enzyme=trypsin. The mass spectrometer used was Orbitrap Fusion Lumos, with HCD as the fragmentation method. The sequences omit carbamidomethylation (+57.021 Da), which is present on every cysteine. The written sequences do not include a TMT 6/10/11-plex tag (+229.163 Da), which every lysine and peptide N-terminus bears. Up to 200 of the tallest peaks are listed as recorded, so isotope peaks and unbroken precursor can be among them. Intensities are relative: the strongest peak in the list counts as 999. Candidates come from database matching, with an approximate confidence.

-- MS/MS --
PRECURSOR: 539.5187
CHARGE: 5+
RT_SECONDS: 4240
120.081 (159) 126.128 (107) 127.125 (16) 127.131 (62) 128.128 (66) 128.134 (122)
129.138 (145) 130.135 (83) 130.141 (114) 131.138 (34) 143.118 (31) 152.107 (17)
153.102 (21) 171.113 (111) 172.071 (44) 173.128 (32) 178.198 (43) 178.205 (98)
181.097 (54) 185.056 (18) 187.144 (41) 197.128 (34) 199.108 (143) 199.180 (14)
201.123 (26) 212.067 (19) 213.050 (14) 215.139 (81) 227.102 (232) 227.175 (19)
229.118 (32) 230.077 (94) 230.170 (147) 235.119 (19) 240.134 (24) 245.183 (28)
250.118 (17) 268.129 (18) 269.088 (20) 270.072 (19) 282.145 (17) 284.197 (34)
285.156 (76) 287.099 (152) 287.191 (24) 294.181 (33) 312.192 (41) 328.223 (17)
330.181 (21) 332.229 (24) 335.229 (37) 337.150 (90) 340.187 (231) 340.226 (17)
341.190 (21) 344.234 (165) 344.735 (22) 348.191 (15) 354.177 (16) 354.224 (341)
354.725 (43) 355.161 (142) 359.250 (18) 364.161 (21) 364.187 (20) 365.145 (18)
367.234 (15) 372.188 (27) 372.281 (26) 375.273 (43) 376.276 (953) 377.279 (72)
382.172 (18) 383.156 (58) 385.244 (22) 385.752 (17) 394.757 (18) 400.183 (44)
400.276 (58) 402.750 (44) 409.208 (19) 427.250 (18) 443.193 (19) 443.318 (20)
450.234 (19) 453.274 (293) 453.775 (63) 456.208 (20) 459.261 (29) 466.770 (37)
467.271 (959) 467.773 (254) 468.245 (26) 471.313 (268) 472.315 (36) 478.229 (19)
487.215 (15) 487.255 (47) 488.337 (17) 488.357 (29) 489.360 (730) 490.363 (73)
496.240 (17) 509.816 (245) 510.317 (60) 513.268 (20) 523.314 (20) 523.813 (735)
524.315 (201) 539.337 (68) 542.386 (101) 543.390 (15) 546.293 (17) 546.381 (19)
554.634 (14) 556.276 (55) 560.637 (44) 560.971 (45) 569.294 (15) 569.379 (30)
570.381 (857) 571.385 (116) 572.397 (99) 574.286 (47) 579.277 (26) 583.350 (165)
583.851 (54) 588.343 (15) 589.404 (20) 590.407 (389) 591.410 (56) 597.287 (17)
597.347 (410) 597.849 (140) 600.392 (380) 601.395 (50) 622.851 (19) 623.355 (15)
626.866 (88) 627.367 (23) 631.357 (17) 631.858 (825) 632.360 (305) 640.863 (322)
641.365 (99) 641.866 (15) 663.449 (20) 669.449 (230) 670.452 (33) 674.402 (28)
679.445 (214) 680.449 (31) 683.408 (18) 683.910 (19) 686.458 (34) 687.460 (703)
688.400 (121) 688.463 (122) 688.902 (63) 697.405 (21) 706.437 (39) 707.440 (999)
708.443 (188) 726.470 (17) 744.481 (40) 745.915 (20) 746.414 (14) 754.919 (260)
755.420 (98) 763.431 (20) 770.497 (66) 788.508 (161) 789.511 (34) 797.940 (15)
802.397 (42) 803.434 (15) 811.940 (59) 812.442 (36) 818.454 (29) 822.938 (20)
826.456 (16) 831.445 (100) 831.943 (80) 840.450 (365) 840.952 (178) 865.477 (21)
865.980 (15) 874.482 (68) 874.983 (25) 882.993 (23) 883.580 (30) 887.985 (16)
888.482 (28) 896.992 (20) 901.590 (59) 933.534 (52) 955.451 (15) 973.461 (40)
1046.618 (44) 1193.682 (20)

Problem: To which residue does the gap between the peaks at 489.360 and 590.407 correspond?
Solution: gap=101.047; residue=threonine (T); residue mass=101.048

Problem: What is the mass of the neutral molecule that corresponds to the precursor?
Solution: Computed: 2692.557 Da. Method: (m/z − 1.00728) × 5.

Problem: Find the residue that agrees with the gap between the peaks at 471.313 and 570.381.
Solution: They sit 99.068 apart, and that matches valine (V) (residue mass 99.068).

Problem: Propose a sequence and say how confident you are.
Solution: GIAVHPELFSIDNGLLTPTLK
Estimated probability: 99%
Lower-ranked matches: n/a

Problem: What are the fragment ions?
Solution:
120.08	imm. F
126.13	reporter ion
127.13	reporter ion
127.13	reporter ion
128.13	reporter ion
128.13	reporter ion
129.14	reporter ion
130.14	reporter ion
130.14	reporter ion
131.14	reporter ion
143.12	internal AV-CO
171.11	internal AV
172.07	internal NG
173.13	internal SI-CO
181.10	internal TP-H2O
187.14	internal LT-CO
197.13	internal LT-H2O
199.11	internal TP
199.18	internal LL-CO
201.12	internal SI
215.14	internal LT
227.10	internal PE
227.18	internal LL
229.12	internal ID
230.08	internal DN
230.17	cleaved tag
235.12	internal HP
245.18	y2++
284.20	internal IAV
285.16	internal NGL
287.10	internal DNG
287.19	b1
294.18	internal LTP-H2O
312.19	internal LTP
328.22	internal LLT
330.18	internal LFS-H2O
335.23	y4-H2O++
340.19	internal PEL
341.19	internal PEL 13C
344.23	y4++
344.74	y4++ 13C
348.19	internal LFS
354.22	b5++
354.73	b5++ 13C
359.25	y1-NH3
364.16	internal HPE
372.28	a2
376.28	y1
377.28	y1 13C
385.24	internal GLLT
385.75	y5-H2O++
394.76	y5++
400.18	internal IDNG
400.28	b2
402.75	b6++
443.32	a3
467.27	b7++
467.77	b7++ 13C
471.31	b3
472.32	b3 13C
487.26	internal PELF
489.36	y2
490.36	y2 13C
523.81	b8++
524.32	b8++ 13C
542.39	a4
543.39	a4 13C
570.38	b4
571.39	b4 13C
572.40	y3-H2O
574.29	internal PELFS
588.34	b9-H2O++
590.41	y3
591.41	y3 13C
597.35	b9++
597.85	b9++ 13C
631.86	b10-H2O++
632.36	b10-H2O++ 13C
640.86	b10++
641.37	b10++ 13C
641.87	b10++ 13C2
669.45	y4-H2O
670.45	y4-H2O 13C
679.45	a5
680.45	a5 13C
687.46	y4
688.40	b11-H2O++
688.46	y4 13C
688.90	b11-H2O++ 13C
697.41	b11++
707.44	b5
708.44	b5 13C
745.92	b12-H2O++
746.41	b12-H2O++ 13C
754.92	b12++
755.42	b12++ 13C
770.50	y5-H2O
788.51	y5
789.51	y5 13C
803.43	b13-NH3++
811.94	b13++
812.44	b13++ 13C
831.45	b14-H2O++
831.94	b14-H2O++ 13C
840.45	b14++
840.95	b14++ 13C
883.58	y6-H2O
887.99	b15-H2O++
888.48	b15-NH3++
896.99	b15++
901.59	y6
933.53	b7
1046.62	b8
1193.68	b9

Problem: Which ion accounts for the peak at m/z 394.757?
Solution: The ion at m/z 394.757 is y5++, corresponding to the last 5 residues (TPTLK), charge 2+.

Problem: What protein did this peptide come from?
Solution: Long-chain-fatty-acid--CoA ligase 1 (Acsl1, P41216), residues 656 to 676.

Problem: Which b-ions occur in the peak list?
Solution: b1, b2, b3, b4, b5, b6, b7, b8, b9, b10, b11, b12, b13, b14 and b15.